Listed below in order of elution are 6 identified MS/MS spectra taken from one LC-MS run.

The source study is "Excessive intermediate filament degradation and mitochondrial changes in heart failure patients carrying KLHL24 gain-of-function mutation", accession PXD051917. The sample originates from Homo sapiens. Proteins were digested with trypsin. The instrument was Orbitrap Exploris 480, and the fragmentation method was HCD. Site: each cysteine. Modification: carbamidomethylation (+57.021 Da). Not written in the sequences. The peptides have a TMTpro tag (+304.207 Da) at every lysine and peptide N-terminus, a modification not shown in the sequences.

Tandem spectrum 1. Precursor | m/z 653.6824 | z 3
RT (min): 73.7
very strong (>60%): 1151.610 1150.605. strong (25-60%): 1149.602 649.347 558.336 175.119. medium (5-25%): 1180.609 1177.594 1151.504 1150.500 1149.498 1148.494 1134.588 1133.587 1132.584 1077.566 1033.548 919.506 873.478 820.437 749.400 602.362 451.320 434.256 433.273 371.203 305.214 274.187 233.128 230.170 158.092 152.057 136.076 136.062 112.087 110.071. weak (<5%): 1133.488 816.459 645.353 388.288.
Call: QTDPYQEDNLK, high, 90%
Elemental formula: C73[13C]14H137N17[15N]4O29; Mass error: +0.6 ppm; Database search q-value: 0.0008; Residues whose order the peaks leave open: T2-D3, P4-L10
Identified fragments: y1 +K (451.320), b1 +Q (433.273), b3 +TD (649.347), y2-NH3^2 (274.187), y6-NH3 (1033.548), immonium Y (136.076), whole tag (305.214)
Looks chimeric with: ELSDAVNVR (2+), giving y1 (175.119), y5 (558.336), b4 (749.400), b5 (820.437), y8 (873.478), b6 (919.506)

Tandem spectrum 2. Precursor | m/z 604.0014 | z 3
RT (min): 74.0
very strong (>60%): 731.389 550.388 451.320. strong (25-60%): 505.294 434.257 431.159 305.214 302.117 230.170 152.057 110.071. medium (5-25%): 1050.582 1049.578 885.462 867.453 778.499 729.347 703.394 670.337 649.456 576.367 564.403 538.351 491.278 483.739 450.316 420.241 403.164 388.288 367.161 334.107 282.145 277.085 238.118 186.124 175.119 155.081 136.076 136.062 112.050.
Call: EAPEPGM[+15.9949]EVVK, very high, 99%
Elemental formula: C67[13C]14H134N14[15N]4O25S; Mass error: -0.9 ppm; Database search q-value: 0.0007; Residues whose order the peaks leave open: P3-E4, P5-G6
Identified fragments: y1 +K (451.320), y2 +V (550.388), y3 +V (649.456), y4 +E (778.499), b1 +E (434.257), b2 +A (505.294), b4 +PE (731.389), b6 +PG (885.462), b6-H2O (867.453), a4 (703.394), internal-PG (155.081), internal-M[+15.9949]E (277.085), internal-PGM[+15.9949] (302.117), internal-GM[+15.9949]E (334.107), internal-EPGM[+15.9949] (431.159), whole tag (305.214)

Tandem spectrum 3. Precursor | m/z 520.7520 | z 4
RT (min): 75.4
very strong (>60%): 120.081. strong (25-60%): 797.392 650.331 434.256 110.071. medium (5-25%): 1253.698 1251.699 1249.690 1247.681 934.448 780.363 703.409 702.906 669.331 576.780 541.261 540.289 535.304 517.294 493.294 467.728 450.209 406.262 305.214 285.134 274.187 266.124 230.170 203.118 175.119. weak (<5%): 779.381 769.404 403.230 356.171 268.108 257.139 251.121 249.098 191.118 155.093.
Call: ETDFMAFHQEHEVR, very high, 99%
Elemental formula: C85[13C]7H135N23[15N]2O28S; Mass error: -0.8 ppm; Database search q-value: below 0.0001; Residues whose order the peaks leave open: H8-Q9
Identified fragments: y1 +R (175.119), y2 +V (274.187), y3 +E (403.230), y4 +H (540.289), y5 +E (669.331), y7 +HQ (934.448), y7^2 (467.728), y8^2 +F (541.261), y9^2 +A (576.780), b1 +E (434.256), b2 +T (535.304), b3 +D (650.331), b4 +F (797.392), y6-NH3 (780.363), b2-H2O (517.294), a1 (406.262), a4 (769.404), internal-FH-CO (257.139), internal-HQ (266.124), internal-FH (285.134), internal-AFH (356.171), immonium H (110.071), immonium F (120.081), whole tag (305.214)

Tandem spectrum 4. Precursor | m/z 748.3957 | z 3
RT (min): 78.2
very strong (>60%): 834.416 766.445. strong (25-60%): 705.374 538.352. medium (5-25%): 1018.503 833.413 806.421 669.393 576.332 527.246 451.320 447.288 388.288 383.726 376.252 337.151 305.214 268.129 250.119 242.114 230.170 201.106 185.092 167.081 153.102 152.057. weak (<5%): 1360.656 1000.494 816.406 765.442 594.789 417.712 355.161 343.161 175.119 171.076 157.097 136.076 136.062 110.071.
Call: AAEEEPSTSATVPMSK, very high, 99%
Elemental formula: C83[13C]14H161N19[15N]4O34S; Mass error: +0.2 ppm; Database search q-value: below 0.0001; Residues whose order the peaks leave open: P6-S7, T8-V12
Identified fragments: y1 +K (451.320), y2 +S (538.352), y3 +M (669.393), y4 +P (766.445), y4^2 (383.726), b1 +A (376.252), b2 +A (447.288), b3 +E (576.332), b4 +E (705.374), b5 +E (834.416), b7 +PS (1018.503), b5-H2O (816.406), b7-H2O (1000.494), b11-H2O (1360.656), a5 (806.421), internal-PS-CO (157.097), internal-PS-H2O (167.081), internal-PS (185.092), whole tag (305.214)

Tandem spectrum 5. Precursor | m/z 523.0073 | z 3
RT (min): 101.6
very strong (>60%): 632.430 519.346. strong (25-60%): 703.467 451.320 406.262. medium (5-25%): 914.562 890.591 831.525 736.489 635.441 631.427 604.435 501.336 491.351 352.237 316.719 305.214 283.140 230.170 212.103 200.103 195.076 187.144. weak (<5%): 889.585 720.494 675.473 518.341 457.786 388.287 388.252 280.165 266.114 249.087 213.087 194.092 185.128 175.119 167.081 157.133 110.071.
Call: TLLAQTLAK, very high, 99%
Elemental formula: C59[13C]14H129N13[15N]4O19; Mass error: -0.1 ppm; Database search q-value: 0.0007; Residues whose order the peaks leave open: L7-A8
Identified fragments: y1 +K (451.320), y3 +LA (635.441), y4 +T (736.489), b1 +T (406.262), b2 +L (519.346), b3 +L (632.430), b4 +A (703.467), b5 +Q (831.525), b2-H2O (501.336), b6-H2O (914.562), a2 (491.351), a3 (604.435), a4 (675.473), internal-LA-CO (157.133), internal-LA (185.128), internal-AQ (200.103), whole tag (305.214)

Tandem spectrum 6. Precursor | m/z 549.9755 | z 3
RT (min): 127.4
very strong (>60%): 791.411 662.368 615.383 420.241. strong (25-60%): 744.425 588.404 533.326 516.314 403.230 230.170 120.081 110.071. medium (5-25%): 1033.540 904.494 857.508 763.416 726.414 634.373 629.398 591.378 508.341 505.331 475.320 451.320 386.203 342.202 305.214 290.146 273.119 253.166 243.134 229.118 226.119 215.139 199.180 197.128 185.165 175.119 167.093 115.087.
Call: DLEELEVILRD, very high, 99%
Elemental formula: C66[13C]7H123N15[15N]2O25; Mass error: -0.3 ppm; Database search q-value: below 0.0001; Residues whose order the peaks leave open: R10-D11
Identified fragments: y2 +RD (290.146), y3 +L (403.230), y4 +I (516.314), y5 +V (615.383), y6 +E (744.425), y7 +L (857.508), b1 +D (420.241), b2 +L (533.326), b3 +E (662.368), b4 +E (791.411), b5 +L (904.494), b6 +E (1033.540), y2-NH3 (273.119), y3-NH3 (386.203), y6-H2O (726.414), a2 (505.331), a3 (634.373), a4 (763.416), internal-LE-CO (215.139), internal-EV (229.118), internal-LE (243.134), internal-LEV (342.202), whole tag (305.214)